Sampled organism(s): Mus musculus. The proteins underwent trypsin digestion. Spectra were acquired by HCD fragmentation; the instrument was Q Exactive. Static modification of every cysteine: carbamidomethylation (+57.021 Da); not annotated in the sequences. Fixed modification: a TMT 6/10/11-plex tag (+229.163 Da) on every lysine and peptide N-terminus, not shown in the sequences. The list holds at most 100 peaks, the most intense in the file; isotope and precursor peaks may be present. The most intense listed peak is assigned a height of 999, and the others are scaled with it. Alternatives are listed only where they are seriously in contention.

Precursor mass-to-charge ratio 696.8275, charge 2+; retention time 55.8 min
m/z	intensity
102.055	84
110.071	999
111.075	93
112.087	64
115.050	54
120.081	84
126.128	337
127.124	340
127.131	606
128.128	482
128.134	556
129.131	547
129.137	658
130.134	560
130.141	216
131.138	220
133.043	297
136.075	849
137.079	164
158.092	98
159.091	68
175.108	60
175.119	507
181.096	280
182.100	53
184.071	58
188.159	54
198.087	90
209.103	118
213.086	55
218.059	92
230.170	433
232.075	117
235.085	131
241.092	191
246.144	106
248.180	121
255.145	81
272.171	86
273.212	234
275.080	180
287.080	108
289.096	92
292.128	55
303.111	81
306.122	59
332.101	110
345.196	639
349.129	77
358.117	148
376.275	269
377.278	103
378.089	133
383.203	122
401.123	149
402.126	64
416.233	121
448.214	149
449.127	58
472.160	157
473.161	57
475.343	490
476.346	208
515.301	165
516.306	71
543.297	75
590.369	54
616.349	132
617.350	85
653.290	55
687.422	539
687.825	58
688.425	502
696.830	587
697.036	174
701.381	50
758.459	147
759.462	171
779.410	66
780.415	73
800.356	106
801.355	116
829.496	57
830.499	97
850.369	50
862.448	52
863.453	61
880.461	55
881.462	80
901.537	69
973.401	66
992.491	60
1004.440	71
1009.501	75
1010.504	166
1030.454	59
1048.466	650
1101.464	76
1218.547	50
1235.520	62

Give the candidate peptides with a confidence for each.
DPTWSETGDR (strong, 90%)

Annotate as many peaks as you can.
102.055 E immonium, 112.087 R-NH3 immonium, 126.128 reporter, 127.124 reporter, 127.131 reporter, 128.128 reporter, 128.134 reporter, 129.131 reporter, 129.137 reporter, 130.134 reporter, 130.141 reporter, 131.138 reporter, 158.092 y1-NH3+, 159.091 W immonium, 175.119 y1+, 230.170 intact tag, 345.196 b1+, 448.214 y4+, 515.301 a3+, 516.306 a3+ isotope, 543.297 b3+, 687.825 precursor-H2O++, 696.830 precursor++, 850.369 y7+, 1030.454 y9-H2O+, 1048.466 y9+, 1218.547 b9+

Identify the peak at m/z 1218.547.
Ion: b9+. m/z: 1218.547. Corresponds to the first 9 residues (DPTWSETGD), charge 1+.

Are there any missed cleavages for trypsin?
No, none.